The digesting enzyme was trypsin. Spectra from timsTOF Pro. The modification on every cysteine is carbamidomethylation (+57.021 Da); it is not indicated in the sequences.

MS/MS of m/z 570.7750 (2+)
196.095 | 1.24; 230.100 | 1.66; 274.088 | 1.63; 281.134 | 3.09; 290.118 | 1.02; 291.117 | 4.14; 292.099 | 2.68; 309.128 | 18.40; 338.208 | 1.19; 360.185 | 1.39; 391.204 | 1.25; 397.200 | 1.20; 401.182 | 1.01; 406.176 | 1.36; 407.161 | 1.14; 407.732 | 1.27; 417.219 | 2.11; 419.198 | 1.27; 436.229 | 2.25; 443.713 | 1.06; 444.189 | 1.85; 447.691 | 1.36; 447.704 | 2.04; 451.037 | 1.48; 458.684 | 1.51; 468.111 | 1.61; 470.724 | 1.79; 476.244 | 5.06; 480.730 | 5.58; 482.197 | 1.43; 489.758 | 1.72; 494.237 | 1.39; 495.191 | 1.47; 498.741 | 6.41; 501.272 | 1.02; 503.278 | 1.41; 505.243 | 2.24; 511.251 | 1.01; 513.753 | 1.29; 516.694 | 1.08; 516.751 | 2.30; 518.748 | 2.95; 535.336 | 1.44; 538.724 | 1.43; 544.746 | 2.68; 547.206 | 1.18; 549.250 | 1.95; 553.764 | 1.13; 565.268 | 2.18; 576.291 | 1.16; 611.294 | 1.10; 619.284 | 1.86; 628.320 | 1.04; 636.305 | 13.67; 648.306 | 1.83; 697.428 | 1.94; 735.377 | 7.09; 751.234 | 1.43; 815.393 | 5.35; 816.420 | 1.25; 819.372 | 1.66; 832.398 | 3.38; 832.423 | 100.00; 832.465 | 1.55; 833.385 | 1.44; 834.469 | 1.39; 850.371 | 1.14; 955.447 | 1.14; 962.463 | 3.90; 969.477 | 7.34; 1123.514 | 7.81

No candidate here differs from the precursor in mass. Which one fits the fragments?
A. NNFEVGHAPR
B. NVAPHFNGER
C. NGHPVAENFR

Selected: C, NGHPVAENFR. Ion matches (b and y): 1 for A, 2 for B and 12 for C.

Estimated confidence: high
Identified fragments:
| m/z | ion |
|---|---|
| 436.229 | y3 |
| 565.268 | y4 |
| 636.305 | y5 |
| 735.377 | y6 |
| 832.423 | y7 |
| 969.477 | y8 |
| 513.753 | y9^2 |
| 309.128 | b3 |
| 406.176 | b4 |
| 505.243 | b5 |
| 576.291 | b6 |
| 819.372 | b8 |
| 419.198 | y3-NH3 |
| 619.284 | y5-NH3 |
| 815.393 | y7-NH3 |
| 476.244 | y8-H2O^2 |
| 291.117 | b3-H2O |
| 292.099 | b3-NH3 |
| 401.182 | b8-H2O^2 |
| 281.134 | a3 |
| 391.204 | internal-GHPV |
| 511.251 | internal-PVAEN |